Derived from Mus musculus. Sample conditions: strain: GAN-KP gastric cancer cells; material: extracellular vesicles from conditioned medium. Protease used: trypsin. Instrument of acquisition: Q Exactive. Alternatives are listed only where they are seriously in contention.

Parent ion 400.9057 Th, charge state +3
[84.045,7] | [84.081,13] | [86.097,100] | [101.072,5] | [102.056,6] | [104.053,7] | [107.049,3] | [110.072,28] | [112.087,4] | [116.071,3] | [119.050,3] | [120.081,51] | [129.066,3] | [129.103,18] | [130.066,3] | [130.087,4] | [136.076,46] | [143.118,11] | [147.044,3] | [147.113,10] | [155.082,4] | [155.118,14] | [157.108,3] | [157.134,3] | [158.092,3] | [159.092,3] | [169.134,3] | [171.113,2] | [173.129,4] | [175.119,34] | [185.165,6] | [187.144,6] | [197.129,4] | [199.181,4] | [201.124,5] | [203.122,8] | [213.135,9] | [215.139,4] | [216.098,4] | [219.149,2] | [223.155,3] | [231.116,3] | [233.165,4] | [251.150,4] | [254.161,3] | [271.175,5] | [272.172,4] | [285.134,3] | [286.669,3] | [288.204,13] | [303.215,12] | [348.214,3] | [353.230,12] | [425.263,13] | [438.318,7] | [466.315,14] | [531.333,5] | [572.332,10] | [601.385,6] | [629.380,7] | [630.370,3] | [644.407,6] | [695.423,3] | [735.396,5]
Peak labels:
  86.097 imm L/I
  110.072 imm H
  112.087 imm R-NH3
  120.081 imm F
  136.076 imm Y
  157.108 y(1)-H2O+
  158.092 y(1)-NH3+
  169.134 internal-PV-CO
  175.119 y(1)+
  197.129 internal-PV
  213.135 y(3)++
  223.155 internal-HI-CO
  251.150 internal-HI
  254.161 b(2)+
  271.175 y(2)-NH3+
  285.134 internal-FH
  286.669 y(4)++
  288.204 y(2)+
  353.230 b(3)+
  425.263 y(3)+
  438.318 a(4)+
  466.315 b(4)+
  572.332 y(4)+
  601.385 a(5)+
  629.380 b(5)+
  735.396 y(5)+
Proposed peptide: RPVLYFHIR [very high, 99%]
Modified residues: none | Elemental formula: C58H89N17O11 | Calculated monoisotopic mass: 1199.6927 Da | Share of listed intensity explained: 65% | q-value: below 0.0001 | Taxon: Mus musculus | Precursor neutral mass: 1199.695 Da